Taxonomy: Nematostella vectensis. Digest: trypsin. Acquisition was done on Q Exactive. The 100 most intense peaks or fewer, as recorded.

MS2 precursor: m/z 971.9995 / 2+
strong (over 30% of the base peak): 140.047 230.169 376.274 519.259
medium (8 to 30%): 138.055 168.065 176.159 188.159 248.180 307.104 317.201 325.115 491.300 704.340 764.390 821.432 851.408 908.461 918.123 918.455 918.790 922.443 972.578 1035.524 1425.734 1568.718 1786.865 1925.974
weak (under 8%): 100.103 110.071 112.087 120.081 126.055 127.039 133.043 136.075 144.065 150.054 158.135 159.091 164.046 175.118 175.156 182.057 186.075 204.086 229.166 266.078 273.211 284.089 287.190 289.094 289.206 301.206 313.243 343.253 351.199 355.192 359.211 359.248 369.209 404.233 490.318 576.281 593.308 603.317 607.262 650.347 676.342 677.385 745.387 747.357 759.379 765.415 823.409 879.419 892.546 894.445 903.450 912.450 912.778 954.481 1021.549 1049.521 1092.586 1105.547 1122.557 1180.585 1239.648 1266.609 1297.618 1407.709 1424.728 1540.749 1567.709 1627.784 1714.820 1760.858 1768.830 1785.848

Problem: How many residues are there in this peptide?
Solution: Number of residues: 14.

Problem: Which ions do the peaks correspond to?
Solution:
* 230.169 = cleaved tag
* 376.274 = y1+
* 519.259 = b3+
* 704.340 = b5+
* 922.443 = b7+
* 908.461 = y6+
* 851.408 = b6+
* 491.300 = y2+
* 317.201 = b1+
* 821.432 = y5+
* 1035.524 = b8+
* 1092.586 = y8+
* 1424.728 = y11+
* 404.233 = b2+
* 1021.549 = y7+
* 120.081 = F immonium
* 289.206 = a1+
* 676.342 = a5+
* 677.385 = y3+
* 823.409 = a6+
* 1239.648 = y9+
* 159.091 = W immonium
* 576.281 = b4+
* 1122.557 = b9+
* 1567.709 = b13+
* 1266.609 = b11+
* 359.248 = y1-NH3+
* 894.445 = a7+
* 1407.709 = y11-NH3+

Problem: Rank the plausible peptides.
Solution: {"[TMT6plex]-SSDGQFALSGSWDK[TMT6plex]": "99%"}

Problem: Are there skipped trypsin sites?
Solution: There are none.

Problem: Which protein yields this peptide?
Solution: Small ribosomal subunit protein RACK1 (NEMVEDRAFT_v1g167953, A7S9A5), residues 72 to 85.

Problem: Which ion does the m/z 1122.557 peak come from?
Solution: The signal at m/z 1122.557 is annotated b9+: the first 9 residues (SSDGQFALS), charge 1+.